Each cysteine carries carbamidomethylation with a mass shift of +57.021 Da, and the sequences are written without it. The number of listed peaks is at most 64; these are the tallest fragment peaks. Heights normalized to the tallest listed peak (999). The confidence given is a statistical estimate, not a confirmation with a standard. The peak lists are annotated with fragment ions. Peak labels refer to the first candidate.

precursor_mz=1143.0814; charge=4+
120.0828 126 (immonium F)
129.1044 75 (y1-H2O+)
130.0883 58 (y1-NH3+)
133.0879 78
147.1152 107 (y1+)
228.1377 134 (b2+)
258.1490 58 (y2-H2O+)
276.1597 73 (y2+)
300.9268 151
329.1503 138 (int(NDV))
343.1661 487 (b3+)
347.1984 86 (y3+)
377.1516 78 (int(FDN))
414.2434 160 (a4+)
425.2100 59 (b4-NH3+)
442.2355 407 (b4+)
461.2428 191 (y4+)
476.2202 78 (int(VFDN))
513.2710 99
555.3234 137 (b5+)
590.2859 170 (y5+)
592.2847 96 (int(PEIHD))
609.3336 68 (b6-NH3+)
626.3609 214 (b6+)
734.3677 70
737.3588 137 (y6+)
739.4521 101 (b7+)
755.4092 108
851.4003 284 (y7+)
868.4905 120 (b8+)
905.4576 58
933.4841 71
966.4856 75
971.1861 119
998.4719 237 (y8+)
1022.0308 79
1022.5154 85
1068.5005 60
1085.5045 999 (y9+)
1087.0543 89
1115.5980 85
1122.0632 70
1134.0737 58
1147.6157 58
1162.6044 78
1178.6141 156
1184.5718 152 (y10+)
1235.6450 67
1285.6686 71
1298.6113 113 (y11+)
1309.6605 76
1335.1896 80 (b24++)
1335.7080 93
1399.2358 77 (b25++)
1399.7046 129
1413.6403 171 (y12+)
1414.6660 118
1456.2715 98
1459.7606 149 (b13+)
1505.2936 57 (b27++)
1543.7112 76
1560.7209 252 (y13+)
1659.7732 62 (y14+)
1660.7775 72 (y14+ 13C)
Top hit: INDVLALEPEIHDPKQPQTTNSVEQLVFDNVSFNFENAEK
Confidence: 99%
Modified residues: none
Monoisotopic mass: 4568.2347 Da
Error: +13.5 ppm
Source protein: ABC transporter ATP-binding protein (CNY62_03795, A0A1D2LNX3)
Location: 306-345
Protein's organism: Brochothrix thermosphacta
Precursor neutral mass: 4568.296 Da

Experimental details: Sample conditions: material: bacterial cells; medium: meat simulation medium; time: exponential growth phase. Proteins were digested with trypsin. Spectra were recorded on Q Exactive HF-X using HCD fragmentation.